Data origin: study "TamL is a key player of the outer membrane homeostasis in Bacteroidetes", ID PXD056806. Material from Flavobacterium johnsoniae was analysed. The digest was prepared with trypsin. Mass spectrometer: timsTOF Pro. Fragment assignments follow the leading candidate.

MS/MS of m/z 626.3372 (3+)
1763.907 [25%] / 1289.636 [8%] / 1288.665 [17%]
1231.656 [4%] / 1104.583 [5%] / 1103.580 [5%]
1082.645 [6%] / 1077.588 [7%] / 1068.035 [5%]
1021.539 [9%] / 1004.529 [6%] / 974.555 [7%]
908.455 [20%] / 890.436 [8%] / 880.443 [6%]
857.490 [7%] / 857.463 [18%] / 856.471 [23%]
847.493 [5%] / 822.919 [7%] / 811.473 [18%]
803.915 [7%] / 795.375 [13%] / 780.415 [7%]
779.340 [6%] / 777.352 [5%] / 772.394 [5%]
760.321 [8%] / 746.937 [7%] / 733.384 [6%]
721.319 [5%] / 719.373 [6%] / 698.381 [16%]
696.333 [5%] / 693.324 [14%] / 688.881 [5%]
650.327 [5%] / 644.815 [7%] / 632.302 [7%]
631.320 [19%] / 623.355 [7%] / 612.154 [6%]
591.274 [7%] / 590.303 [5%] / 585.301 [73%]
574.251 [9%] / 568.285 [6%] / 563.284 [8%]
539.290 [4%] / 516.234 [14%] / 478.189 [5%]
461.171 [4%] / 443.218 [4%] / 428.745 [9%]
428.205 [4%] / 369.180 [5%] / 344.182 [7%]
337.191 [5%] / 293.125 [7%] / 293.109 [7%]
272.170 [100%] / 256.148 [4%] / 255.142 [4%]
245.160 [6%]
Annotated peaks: 255.142 y_2-NH3, 272.170 y_2, 428.745 y_7^2, 585.301 internal-PKPFD, 623.355 y_10^2, 631.320 y_5, 632.302 b_6, 777.352 b_7-H2O, 780.415 y_13^2, 795.375 b_7, 856.471 y_7, 890.436 b_8-H2O, 908.455 b_8, 1021.539 b_9, 1082.645 y_9, 1763.907 y_15
Hits:
1) LGFGQEYIIPKPFDPR (very high)
PTMs: none; Matched intensity: 49%; Bond coverage: 8 of 15